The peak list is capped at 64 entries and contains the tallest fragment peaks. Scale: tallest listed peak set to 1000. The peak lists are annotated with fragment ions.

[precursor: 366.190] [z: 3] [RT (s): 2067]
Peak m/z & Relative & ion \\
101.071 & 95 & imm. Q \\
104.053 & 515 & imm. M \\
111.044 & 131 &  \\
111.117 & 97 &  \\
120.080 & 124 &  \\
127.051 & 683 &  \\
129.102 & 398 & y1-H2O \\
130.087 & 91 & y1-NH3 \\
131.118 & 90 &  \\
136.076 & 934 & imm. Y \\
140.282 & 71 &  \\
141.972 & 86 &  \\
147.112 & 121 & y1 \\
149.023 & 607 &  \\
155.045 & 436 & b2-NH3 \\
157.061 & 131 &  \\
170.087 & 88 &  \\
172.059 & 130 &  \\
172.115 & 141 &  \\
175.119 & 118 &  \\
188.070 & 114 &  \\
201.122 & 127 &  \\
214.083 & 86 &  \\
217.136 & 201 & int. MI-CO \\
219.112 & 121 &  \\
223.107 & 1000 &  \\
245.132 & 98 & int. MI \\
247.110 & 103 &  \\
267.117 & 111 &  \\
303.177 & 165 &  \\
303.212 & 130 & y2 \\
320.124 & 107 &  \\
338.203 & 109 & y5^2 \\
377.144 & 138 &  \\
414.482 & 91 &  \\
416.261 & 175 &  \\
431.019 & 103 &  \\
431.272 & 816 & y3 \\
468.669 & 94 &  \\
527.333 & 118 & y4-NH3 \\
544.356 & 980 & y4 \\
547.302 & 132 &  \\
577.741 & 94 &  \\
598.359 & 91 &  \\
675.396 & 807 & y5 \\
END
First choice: GNSYMIQRK (99%)
Theoretical neutral mass: 1095.5495 Da
Bonds covered: 5 of 8
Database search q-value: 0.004
Observed mass: 1095.548 Da

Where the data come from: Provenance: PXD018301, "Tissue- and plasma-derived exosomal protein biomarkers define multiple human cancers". The study covers Homo sapiens and Mus musculus. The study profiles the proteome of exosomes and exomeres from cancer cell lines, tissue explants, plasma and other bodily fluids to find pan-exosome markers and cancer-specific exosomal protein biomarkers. Proteins were cut into peptides with trypsin. Fragmentation technique: HCD.